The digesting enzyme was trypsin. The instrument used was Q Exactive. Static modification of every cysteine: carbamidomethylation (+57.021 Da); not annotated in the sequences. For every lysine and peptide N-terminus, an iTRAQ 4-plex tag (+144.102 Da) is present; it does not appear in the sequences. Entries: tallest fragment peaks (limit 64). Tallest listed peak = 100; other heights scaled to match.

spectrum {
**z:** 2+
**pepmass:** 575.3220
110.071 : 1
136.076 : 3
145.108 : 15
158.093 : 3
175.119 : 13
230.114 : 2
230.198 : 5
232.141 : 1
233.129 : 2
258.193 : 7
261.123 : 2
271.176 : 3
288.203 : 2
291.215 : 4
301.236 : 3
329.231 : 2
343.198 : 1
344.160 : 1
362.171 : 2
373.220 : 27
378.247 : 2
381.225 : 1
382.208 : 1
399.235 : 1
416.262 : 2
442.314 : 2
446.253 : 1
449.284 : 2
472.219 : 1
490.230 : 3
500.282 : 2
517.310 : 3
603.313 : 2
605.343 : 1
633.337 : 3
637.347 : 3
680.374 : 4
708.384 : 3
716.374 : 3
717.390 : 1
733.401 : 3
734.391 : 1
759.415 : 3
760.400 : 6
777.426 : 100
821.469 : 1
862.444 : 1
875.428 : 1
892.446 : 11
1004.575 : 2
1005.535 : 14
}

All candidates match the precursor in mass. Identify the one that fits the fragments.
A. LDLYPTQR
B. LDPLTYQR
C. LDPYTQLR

C, sequence LDPYTQLR. Matched ions (b and y): 5 for A, 6 for B and 12 for C.

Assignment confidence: 99%
Ion assignments: 777.426 y6 | 373.220 b2 | 145.108 cleaved tag | 175.119 y1 | 892.446 y7 | 258.193 b1 | 760.400 y6-17 | 230.198 a1 | 680.374 y5 | 490.230 internal-PYTQ | 271.176 y2-17 | 158.093 y1-17 | 517.310 y4 | 633.337 b4 | 716.374 b5-18 | 136.076 immonium Y | 759.415 y6-18 | 230.114 internal-TQ | 261.123 internal-PY | 362.171 internal-PYT | 603.313 internal-PYTQL | 500.282 y4-17 | 233.129 internal-PY-28 | 288.203 y2 | 416.262 y3 | 875.428 y7-17 | 862.444 b6 | 399.235 y3-17 | 734.391 b5 | 605.343 a4 | 344.160 internal-PYT-18 | 343.198 internal-TQL